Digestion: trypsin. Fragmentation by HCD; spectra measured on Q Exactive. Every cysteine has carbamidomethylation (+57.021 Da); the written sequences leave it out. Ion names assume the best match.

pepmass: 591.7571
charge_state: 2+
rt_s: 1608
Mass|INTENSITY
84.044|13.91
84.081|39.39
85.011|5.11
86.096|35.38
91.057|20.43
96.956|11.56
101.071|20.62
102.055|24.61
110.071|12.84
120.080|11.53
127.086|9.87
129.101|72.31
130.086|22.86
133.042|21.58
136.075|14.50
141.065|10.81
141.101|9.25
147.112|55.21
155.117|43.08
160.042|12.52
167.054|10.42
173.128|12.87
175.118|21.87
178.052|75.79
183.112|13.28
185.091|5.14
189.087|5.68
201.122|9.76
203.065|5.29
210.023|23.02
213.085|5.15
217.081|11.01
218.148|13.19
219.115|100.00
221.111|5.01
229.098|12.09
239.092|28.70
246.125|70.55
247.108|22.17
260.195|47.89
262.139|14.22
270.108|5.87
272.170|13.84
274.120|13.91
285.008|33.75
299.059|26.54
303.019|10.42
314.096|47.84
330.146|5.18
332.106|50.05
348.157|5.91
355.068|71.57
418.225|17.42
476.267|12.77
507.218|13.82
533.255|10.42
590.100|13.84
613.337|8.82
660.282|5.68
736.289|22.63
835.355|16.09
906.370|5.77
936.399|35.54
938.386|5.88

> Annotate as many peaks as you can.
y1+ +K (147.112), y2+ +A (218.148), y4+ +CE (507.218), y6+ +ND (736.289), y7+ +V (835.355), y8+ +T (936.399), b2+ +M[+15.9949]V (247.108), b3+ +T (348.157), y1-H2O+ (129.101), y1-NH3+ (130.086), y2-NH3+ (201.122), b2-CH4SO+ (183.112), b2-H2O+ (229.098), b3-H2O+ (330.146), a2+ (219.115), immonium E-H2O (84.044), immonium K-NH3 (84.081), immonium E (102.055), immonium C(cam) (133.042)

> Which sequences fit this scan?
M[+15.9949]VTVNDCEAK (confident)

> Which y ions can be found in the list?
y1, y2, y4, y6, y7 and y8.

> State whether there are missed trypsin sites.
The peptide contains none.